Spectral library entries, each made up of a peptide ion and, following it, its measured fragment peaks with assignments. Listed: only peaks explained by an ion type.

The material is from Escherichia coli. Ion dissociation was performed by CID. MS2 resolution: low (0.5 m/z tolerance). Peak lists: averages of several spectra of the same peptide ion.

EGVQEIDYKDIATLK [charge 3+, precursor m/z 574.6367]
268.10:853[b3-H2O+]  394.80:765[y7++]  397.00:1167[b4-NH3+]  432.30:1107[y4+]
476.30:2759[y8++]  534.00:6465[y9++]  545.30:439[y5+]  590.50:6416[y10++]
639.10:1058[b6-NH3+]  646.00:808[b11++ or y11-H2O++]  655.00:10000[y11++]  660.40:1429[y6+]
661.40:448[y6+ isotope]  719.30:4485[y12++]
Est. probability: 0.99